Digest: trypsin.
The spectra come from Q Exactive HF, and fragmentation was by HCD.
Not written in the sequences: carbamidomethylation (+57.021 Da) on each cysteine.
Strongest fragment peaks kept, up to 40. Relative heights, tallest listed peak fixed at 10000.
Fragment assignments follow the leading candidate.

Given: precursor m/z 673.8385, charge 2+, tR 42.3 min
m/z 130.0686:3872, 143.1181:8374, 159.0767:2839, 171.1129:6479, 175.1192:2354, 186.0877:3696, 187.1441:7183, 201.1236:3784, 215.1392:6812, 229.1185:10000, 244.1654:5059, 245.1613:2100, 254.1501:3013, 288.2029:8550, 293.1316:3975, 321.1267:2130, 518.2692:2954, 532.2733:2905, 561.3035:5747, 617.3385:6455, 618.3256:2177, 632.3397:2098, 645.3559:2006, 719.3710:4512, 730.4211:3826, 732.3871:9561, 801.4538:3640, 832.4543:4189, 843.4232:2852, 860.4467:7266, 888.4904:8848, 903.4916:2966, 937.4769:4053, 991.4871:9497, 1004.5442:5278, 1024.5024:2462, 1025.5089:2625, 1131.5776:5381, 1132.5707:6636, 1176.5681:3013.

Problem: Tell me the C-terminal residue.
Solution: It is arginine (R).

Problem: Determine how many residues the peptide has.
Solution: 12 residues long.

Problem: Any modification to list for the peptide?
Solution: None to report.

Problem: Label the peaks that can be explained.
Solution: y1 +R 175.1192, y2 +L 288.2029, y4 +ED 532.2733, y5 +I 645.3559, y6 +S 732.3871, y7 +Q 860.4467, y8 +M 991.4871, y10 +GQ 1176.5681, b2 +GL 171.1129, y7-NH3 843.4232, a2 143.1181

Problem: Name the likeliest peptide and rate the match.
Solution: GLGQMQSIEDLR
Match probability: 99%
Likely co-fragmented peptide: VEITAISAPGYPK (2+), giving b2 229.1185, y2 244.1654, y5 561.3035, y6 632.3397, y7 719.3710, y8 832.4543, y9 903.4916, y10 1004.5442